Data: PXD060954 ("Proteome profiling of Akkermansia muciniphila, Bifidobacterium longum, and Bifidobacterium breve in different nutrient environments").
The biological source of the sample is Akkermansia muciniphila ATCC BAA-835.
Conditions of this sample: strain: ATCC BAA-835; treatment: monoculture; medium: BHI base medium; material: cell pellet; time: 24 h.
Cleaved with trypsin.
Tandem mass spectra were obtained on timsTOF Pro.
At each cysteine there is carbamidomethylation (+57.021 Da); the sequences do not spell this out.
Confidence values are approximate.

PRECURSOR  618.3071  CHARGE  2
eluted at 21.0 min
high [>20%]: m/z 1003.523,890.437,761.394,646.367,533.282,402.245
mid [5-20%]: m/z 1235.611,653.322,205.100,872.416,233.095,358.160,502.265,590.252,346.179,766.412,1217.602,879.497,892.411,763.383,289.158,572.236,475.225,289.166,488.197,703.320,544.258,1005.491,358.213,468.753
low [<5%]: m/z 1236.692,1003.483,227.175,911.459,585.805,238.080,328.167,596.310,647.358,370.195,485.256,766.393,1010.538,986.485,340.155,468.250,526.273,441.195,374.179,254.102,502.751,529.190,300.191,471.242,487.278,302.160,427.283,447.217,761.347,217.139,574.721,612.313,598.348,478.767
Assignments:
289.158  y2
402.245  y3
533.282  y4
646.367  y5
761.394  y6
890.437  y7
1003.523  y8
502.265  y8++
233.095  b2
346.179  b3
475.225  b4
590.252  b5
872.416  y7-H2O
986.485  y8-NH3
328.167  b3-H2O
572.236  b5-H2O
205.100  a2
1235.611  p
358.160  internal LED
471.242  internal LEDL
Peptide call: TMLEDLMLNR
Conf.: firm
Next best: none close
PTMs: none; Formula: C51H90N14O17S2; Theoretical neutral mass: 1234.6050 Da; Share of listed intensity explained: 73%; Species: Akkermansia muciniphila; Order not fixed by the main ion series: T1-M2, N9-R10
Probably mixed in: LLMLLGQSAYK [z=2] - b2 227.175, b3 358.213, y6 653.322, y7 766.412, y8 879.497